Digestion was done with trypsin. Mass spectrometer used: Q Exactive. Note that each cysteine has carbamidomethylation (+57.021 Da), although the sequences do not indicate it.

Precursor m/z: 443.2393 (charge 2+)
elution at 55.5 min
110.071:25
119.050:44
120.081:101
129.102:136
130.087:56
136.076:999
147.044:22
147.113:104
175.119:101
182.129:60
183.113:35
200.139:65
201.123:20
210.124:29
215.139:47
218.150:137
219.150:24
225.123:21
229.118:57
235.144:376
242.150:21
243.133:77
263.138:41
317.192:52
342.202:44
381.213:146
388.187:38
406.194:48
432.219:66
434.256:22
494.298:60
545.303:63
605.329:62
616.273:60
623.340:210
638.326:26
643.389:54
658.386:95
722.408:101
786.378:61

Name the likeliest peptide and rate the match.
YVELYAK (confident, 99%)

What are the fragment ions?
129.102: y1-H2O, 130.087: y1-NH3, 136.076: immonium Y, 147.113: y1, 200.139: y2-H2O, 201.123: y2-NH3, 215.139: internal EL-CO, 218.150: y2, 225.123: internal EL-H2O, 229.118: internal VE, 235.144: a2, 243.133: internal EL, 263.138: b2, 342.202: internal VEL, 381.213: y3, 388.187: internal ELY-H2O, 406.194: internal ELY, 494.298: y4, 605.329: y5-H2O, 623.340: y5, 722.408: y6

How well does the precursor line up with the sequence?
The calculated m/z equals 443.2395; accordingly, the error equals -0.4 ppm.

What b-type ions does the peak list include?
b2.

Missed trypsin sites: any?
None.

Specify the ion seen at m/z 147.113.
Assignment for m/z 147.113: y1, i.e. the last residue (K), charge 1+.